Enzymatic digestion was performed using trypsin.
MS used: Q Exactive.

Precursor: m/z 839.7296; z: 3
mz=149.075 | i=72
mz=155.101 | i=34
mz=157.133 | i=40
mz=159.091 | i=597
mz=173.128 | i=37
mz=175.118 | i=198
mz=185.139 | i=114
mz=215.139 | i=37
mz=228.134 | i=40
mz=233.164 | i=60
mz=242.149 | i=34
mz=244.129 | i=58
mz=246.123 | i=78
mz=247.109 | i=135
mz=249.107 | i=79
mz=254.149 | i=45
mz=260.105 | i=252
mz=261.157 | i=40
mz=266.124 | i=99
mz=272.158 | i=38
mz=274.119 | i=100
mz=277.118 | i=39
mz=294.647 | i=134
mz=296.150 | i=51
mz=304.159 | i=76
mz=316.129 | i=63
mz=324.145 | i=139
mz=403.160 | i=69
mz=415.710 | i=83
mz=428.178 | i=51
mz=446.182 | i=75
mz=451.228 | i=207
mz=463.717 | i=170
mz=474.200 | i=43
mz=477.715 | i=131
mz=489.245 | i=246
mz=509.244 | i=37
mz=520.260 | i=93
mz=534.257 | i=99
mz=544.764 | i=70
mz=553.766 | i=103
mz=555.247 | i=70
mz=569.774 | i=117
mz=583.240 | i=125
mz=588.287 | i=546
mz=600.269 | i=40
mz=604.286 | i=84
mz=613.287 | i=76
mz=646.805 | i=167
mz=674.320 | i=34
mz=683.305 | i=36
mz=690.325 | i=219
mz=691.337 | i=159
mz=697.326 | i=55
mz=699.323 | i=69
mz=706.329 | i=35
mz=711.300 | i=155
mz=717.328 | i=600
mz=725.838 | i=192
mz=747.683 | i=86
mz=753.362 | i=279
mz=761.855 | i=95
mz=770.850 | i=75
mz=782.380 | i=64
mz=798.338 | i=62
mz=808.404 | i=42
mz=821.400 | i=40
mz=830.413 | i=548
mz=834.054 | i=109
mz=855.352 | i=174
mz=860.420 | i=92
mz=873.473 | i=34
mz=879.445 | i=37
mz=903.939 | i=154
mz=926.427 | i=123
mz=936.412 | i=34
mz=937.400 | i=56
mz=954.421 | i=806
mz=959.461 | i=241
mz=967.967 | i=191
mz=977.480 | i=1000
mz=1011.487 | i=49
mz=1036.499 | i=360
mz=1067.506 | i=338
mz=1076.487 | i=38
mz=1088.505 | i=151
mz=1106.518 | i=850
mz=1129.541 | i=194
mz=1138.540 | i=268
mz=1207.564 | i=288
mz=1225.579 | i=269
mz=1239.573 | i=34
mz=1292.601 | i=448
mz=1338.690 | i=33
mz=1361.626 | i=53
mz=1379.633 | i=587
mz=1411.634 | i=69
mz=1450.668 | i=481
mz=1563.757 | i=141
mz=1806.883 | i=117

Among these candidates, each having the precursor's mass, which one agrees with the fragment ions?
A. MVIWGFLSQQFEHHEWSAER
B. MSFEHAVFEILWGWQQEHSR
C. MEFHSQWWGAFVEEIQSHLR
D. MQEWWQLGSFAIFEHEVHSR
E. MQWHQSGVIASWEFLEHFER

The answer is MQWHQSGVIASWEFLEHFER, option E.

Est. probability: 0.99
Peak annotations:
y_1 175.118
y_2 304.159
y_3 451.228
y_4 588.287
y_4 2+ 294.647
y_5 717.328
y_6 830.413
y_6 2+ 415.710
y_7 977.480
y_7 2+ 489.245
y_8 1106.518
y_8 2+ 553.766
y_9 1292.601
y_9 2+ 646.805
y_10 1379.633
y_10 2+ 690.325
y_11 1450.668
y_11 2+ 725.838
y_12 1563.757
y_12 2+ 782.380
y_14 2+ 860.420
y_15 1806.883
y_15 2+ 903.939
y_16 2+ 967.967
y_17 2+ 1036.499
y_17 3+ 691.337
y_18 2+ 1129.541
y_18 3+ 753.362
b_2 260.105
b_3 446.182
b_4 583.240
b_5 711.300
b_6 798.338
b_7 855.352
b_7 2+ 428.178
b_8 954.421
b_8 2+ 477.715
b_9 1067.506
b_9 2+ 534.257
b_10 1138.540
b_10 2+ 569.774
b_11 1225.579
b_11 2+ 613.287
b_12 2+ 706.329
b_13 2+ 770.850
y_5-H2O 699.323
y_7-H2O 959.461
y_8-H2O 1088.505
y_8-H2O 2+ 544.764
y_10-H2O 1361.626
b_8-H2O 936.412
b_8-NH3 937.400
b_11-H2O 1207.564
b_11-H2O 2+ 604.286
b_12-H2O 2+ 697.326
a_4 555.247
a_5 683.305
a_8 926.427
parent-NH3 3+ 834.054
internal FL-CO 233.164
internal SGV 244.129
internal SW-CO 246.123
internal IAS-H2O 254.149
internal FL 261.157
internal HQ 266.124
internal IAS 272.158
internal SW 274.119
internal EF 277.118
internal WH-CO 296.150
internal WE 316.129
internal WH 324.145
internal SWE 403.160
internal ASWE 474.200
immonium W 159.091